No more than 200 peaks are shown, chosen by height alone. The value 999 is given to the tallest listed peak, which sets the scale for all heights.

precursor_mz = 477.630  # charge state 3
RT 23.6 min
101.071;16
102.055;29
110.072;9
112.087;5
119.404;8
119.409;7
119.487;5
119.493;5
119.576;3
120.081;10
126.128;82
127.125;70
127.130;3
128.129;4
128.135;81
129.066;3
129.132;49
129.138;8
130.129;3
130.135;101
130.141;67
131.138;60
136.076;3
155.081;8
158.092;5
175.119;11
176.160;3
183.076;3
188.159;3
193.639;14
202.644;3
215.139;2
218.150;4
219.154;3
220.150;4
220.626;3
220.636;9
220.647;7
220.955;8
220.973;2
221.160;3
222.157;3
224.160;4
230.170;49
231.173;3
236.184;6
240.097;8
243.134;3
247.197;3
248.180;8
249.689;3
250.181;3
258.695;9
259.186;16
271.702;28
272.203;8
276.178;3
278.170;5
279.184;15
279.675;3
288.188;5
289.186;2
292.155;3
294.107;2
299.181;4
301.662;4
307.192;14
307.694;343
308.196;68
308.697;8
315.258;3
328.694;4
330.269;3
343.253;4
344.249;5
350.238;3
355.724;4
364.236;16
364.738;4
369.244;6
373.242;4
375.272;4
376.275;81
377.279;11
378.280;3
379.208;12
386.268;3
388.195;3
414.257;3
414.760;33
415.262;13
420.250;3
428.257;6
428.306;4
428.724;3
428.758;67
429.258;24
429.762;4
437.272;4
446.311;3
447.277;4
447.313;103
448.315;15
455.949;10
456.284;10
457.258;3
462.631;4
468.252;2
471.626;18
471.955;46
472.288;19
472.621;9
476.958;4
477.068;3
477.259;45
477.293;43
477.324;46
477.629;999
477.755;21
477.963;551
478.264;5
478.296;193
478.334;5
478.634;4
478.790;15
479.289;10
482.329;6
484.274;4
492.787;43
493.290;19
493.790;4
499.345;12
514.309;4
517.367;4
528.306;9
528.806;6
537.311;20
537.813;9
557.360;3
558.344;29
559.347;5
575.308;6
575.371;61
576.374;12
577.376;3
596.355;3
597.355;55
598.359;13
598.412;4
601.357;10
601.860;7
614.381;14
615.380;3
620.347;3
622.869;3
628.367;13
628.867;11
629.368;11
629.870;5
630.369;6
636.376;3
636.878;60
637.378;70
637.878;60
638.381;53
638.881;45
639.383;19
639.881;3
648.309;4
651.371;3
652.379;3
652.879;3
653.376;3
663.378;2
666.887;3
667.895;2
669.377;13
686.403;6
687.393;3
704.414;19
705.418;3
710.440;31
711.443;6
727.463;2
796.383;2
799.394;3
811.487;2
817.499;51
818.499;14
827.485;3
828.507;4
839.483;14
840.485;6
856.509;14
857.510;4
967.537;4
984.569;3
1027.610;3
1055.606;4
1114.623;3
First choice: [TMT6plex]-RLDLEQAK[TMT6plex], almost certain
Mods: a TMT 6/10/11-plex tag on the N-terminus and a TMT 6/10/11-plex tag on K8; Elemental formula: C57[13C]8H113N15[15N]2O18; Cleavages seen: 7 of 7; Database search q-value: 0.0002; Organism: Oceanidesulfovibrio marinus
Peak assignments: Q immonium 101.071; E immonium 102.055; R-17 immonium 112.087; reporter 126.128; reporter 127.125; reporter 127.130; reporter 128.129; reporter 128.135; reporter 129.132; reporter 129.138; reporter 130.129; reporter 130.135; reporter 130.141; reporter 131.138; b1^2 193.639; int(LE-28) 215.139; y2^2 224.160; intact tag 230.170; intact tag 13C 231.173; int(LE) 243.134; b2^2 250.181; y3-17^2 279.675; y3^2 288.188; b3-17^2 299.181; b3^2 307.694; b3^2 13C 308.196; b3^2 13C2 308.697; b4-17^2 355.724; b4^2 364.236; b4^2 13C 364.738; y1 376.275; y1 13C 377.279; y1 13C2 378.280; b1 386.268; b5^2 428.758; b5^2 13C 429.258; b5^2 13C2 429.762; y2 447.313; y2 13C 448.315; parent-18^3 471.626; parent-17^3 471.955; parent-17^3 13C 472.288; parent-17^3 13C2 472.621; parent^3 477.629; parent^3 13C 477.963; parent^3 13C2 478.296; parent^3 13C3 478.634; b2-17 482.329; b6-17^2 484.274; b6^2 492.787; b6^2 13C 493.290; b6^2 13C2 493.790; b7^2 528.306; b7^2 13C 528.806; y3-18 557.360; y3-17 558.344; y3-17 13C 559.347; y3 575.371; y3 13C 576.374; y3 13C2 577.376; b3-17 597.355; b3-17 13C 598.359; b3 614.381; b3 13C 615.380; y4-18 686.403; y4-17 687.393; y4 704.414; y4 13C 705.418; b4-17 710.440; b4-17 13C 711.443; b4 727.463; y5 817.499; y5 13C 818.499; a5 828.507; b5-17 839.483; b5-17 13C 840.485; b5 856.509; b5 13C 857.510; b6-17 967.537; b6 984.569; a7 1027.610; b7 1055.606

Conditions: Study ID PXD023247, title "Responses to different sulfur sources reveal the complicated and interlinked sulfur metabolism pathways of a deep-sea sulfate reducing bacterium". Sample organism: Oceanidesulfovibrio marinus. Conditions of this sample: run type: fraction series; strain: CS1; material: cells. Protein cleavage by trypsin. MS/MS on Q Exactive Plus, fragmentation by HCD.